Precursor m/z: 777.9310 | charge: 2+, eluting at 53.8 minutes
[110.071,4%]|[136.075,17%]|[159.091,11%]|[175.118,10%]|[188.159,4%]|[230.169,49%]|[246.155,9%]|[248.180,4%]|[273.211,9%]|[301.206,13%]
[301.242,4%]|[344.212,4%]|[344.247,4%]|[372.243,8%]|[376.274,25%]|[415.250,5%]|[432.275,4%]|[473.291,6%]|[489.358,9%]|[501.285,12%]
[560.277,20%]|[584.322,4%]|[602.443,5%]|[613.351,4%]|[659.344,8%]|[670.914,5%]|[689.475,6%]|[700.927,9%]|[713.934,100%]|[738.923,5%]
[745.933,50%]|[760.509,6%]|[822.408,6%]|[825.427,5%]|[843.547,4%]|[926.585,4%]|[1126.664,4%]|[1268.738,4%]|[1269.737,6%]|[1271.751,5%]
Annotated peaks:
- 376.274: y(1) +K[+229.1629]
- 489.358: y(2) +L
- 602.443: y(3) +L
- 689.475: y(4) +S
- 760.509: y(5) +A
- 301.206: b(1) +[+229.1629]-A
- 372.243: b(2) +A
- 501.285: b(3) +E
- 843.547: y(6)-CH4SO
- 584.322: b(4)-CH4SO
- 273.211: a(1)
- 344.247: a(2)
- 473.291: a(3)
- 745.933: parent-CH4SO++
- 230.169: intact tag
What it could be: {"[+229.1629]-AAEM[+15.9949]M[+15.9949]ASLLK[+229.1629]": "near certain, 99%"}
PTMs: a TMT 6/10/11-plex tag on the N-terminus, oxidation on M4, oxidation on M5 and a TMT 6/10/11-plex tag on K10
Elemental formula: C61[13C]8H121N13[15N]2O20S2
Mass error: -5.7 ppm
Intensity explained: 45%
Backbone bonds with an ion: 8 of 9
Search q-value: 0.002
Observed mass: 1553.847 Da
Order not fixed by the main ion series: none

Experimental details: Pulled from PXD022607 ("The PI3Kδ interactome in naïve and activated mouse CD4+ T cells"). The sample derives from Mus musculus. The enzyme used for digestion was trypsin. Measured on Q Exactive Plus (HCD).